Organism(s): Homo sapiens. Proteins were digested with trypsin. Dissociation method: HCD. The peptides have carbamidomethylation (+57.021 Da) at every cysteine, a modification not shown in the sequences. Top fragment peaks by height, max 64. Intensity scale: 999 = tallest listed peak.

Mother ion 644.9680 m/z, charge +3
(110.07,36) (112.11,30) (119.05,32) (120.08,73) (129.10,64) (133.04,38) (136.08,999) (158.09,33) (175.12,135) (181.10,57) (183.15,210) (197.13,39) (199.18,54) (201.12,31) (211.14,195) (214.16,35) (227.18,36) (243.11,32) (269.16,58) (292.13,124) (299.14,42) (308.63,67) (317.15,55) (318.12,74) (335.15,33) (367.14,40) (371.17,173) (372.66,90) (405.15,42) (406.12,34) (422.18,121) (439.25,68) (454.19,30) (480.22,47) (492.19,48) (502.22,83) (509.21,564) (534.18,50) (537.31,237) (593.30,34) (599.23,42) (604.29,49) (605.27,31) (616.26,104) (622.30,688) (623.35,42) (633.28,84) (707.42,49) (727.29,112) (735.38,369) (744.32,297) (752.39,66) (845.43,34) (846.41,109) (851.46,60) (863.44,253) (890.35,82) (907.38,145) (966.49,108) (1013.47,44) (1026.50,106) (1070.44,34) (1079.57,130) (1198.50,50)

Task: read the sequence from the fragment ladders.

The precursor ion at m/z 644.9680 carries charge 3+, so its neutral mass is 1931.882 Da.

The y series is read from the C-terminus and starts from water plus a proton (19.018):
y1 175.12: +156.10 = R
y2 335.15: +160.03 = C(+57.02)
y3 422.18: +87.03 = S
y4 509.21: +87.03 = S
y5 622.30: +113.09 = L/I
y6 735.38: +113.08 = L/I
y7 863.44: +128.06 = Q
y8 1026.50: +163.06 = Y
Remaining mass between the last y ion and MH+: 906.39 = a gap of unknown composition

b ladder from the N-terminus, baseline proton = 1.007:
b2 211.14: +210.13 = a gap that may be L/I + P (this step gives no order)
b3 371.17: +160.03 = C(+57.02)
b4 502.22: +131.05 = M
b5 616.26: +114.04 = N
b6 744.32: +128.06 = Q
b7 907.38: +163.06 = Y
b8 1070.44: +163.06 = Y
b9 1198.50: +128.06 = Q

So far the sequence reads (210.13 Da)CMNQYYQLLSSCR, with masses in place of the unread parts. Read L as L or I.

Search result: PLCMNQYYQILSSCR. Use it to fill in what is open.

210.13 Da is PL, whose residues add up to 210.137.
Whole peptide: calculated 1931.869 Da, measured 1931.882.

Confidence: 99%
Fragment assignments:
ion	m/z
y1	175.12
y2	335.15
y3	422.18
y4	509.21
y5	622.30
y6	735.38
y7	863.44
y8	1026.50
b2	211.14
b3	371.17
b4	502.22
b5	616.26
b6	744.32
b7	907.38
b8	1070.44
b9	1198.50
y1-NH3	158.09
y2-NH3	318.12
y3-NH3	405.15
y4-NH3	492.19
y5-H2O	604.29
y5-NH3	605.27
y7-H2O	845.43
y7-NH3	846.41
b5-NH3	599.23
b6-NH3	727.29
b7-NH3	890.35
a2	183.15
internal IL-CO	199.18
internal LS	201.12
internal IL	227.18
internal NQ	243.11
internal QY	292.13
internal CMN	406.12
internal CMNQ	534.18
immonium C(cam)	133.04
immonium Y	136.08